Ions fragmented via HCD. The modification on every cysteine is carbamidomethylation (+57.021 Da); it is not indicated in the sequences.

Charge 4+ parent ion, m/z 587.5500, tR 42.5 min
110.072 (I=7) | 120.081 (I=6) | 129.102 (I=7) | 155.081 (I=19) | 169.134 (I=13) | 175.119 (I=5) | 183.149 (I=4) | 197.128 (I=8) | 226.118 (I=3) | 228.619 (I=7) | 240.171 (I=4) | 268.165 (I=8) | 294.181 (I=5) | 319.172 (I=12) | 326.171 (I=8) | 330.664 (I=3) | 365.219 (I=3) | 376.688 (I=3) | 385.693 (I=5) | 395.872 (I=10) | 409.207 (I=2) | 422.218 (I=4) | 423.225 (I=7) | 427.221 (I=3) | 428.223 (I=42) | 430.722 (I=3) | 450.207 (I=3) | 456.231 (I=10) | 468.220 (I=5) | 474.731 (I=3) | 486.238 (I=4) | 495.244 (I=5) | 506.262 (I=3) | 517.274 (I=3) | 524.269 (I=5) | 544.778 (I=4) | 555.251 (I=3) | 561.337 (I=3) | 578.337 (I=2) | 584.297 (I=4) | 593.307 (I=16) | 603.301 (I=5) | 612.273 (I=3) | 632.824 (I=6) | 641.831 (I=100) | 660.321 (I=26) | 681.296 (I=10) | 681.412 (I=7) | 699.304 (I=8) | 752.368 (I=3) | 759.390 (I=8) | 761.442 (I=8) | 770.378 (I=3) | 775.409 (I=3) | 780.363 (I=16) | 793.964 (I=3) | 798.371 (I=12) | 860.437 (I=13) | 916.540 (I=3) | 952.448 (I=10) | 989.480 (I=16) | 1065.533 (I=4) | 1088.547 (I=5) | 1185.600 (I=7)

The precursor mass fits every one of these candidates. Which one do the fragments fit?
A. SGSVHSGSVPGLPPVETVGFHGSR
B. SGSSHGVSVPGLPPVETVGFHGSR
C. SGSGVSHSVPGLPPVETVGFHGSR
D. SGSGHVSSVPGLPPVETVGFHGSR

Option A, SGSVHSGSVPGLPPVETVGFHGSR. Per candidate, the matched b and y ions number 28 for A, 26 for B, 26 for C and 26 for D.

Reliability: 99%
Peak annotations:
| m/z | ion |
|---|---|
| 641.831 | y12²⁺ |
| 428.223 | y12³⁺ |
| 660.321 | y6 |
| 155.081 | PG internal |
| 780.363 | b9-H2O |
| 989.480 | y9 |
| 593.307 | y11²⁺ |
| 169.134 | VP-CO internal |
| 860.437 | y8 |
| 798.371 | b9 |
| 319.172 | y3 |
| 681.296 | b8-H2O |
| 456.231 | y4 |
| 952.448 | b11 |
| 395.872 | y11³⁺ |
| 759.390 | y7 |
| 268.165 | PGL internal |
| 326.171 | PVE internal |
| 197.128 | VP internal |
| 699.304 | b8 |
| 423.225 | PPVE internal |
| 110.072 | immonium H |
| 228.619 | y4²⁺ |
| 1185.600 | y11 |
| 120.081 | immonium F |
| 632.824 | y12-H2O²⁺ |
| 1088.547 | y10 |
| 175.119 | y1 |
| 524.269 | b12-H2O²⁺ |
| 468.220 | b5 |
| 603.301 | y5 |
| 495.244 | y9²⁺ |
| 294.181 | PPV internal |
| 544.778 | y10²⁺ |
| 486.238 | y9-H2O²⁺ |
| 1065.533 | b12 |
| 584.297 | y11-H2O²⁺ |
| 450.207 | b5-H2O |
| 427.221 | PVET internal |
| 770.378 | a9 |
| 555.251 | b6 |
| 775.409 | y15²⁺ |
| 561.337 | PGLPPV internal |
| 365.219 | PGLP internal |
| 430.722 | y8²⁺ |
| 612.273 | b7 |
| 330.664 | y6²⁺ |
| 517.274 | y15³⁺ |